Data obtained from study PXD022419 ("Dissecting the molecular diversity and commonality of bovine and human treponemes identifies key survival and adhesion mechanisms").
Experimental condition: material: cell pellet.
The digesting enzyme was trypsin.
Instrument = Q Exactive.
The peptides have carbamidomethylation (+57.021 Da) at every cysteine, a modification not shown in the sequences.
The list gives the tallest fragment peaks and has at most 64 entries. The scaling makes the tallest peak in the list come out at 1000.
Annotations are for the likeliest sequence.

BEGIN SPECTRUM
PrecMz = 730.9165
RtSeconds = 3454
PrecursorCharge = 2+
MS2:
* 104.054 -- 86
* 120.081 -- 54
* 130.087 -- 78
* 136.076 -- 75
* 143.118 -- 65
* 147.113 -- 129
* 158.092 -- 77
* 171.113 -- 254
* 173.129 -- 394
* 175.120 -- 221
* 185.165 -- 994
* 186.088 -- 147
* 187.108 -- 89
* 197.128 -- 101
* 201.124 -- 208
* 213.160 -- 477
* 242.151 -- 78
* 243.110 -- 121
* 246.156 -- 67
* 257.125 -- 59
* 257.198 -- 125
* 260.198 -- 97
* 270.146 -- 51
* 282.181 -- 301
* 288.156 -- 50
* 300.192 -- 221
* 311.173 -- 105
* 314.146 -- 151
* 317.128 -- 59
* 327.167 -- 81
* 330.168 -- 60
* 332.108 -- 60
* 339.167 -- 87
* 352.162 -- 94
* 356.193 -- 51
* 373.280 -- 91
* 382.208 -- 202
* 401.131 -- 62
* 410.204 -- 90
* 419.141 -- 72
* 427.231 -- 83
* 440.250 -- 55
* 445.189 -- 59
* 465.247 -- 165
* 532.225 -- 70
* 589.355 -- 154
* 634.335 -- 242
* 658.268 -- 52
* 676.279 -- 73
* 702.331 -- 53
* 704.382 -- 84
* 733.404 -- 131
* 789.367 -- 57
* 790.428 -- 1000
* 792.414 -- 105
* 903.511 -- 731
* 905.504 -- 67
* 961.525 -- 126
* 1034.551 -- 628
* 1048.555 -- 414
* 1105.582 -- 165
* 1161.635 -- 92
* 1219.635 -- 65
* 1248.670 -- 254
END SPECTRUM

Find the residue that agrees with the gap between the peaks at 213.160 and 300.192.
Here the gap is 87.032, a match for serine (S) with its residue mass of 87.032.

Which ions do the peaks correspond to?
130.087,y1-NH3
147.113,y1
185.165,a2
213.160,b2
260.198,y2
270.146,int. SLS-H2O
282.181,b3-H2O
288.156,int. SLS
300.192,b3
330.168,int. SEI
332.108,int. DSE
373.280,y3
419.141,int. SDSE
589.355,y5
704.382,y6
961.525,y9
1048.555,y10
1161.635,y11
1248.670,y12

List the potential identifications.
  IVSLSGLSDSEIIK (confidence 99%)
Another precursor seems to contribute: LGANAMLGVSMAVAR (2+, m/z 730.89): b2 171.113, y1 175.120, b3 242.151, y2 246.156, b4 356.193, b5 427.231, y6 634.335, y7 733.404, y8 790.428, y9 903.511, y10 1034.551, y11 1105.582, y12 1219.635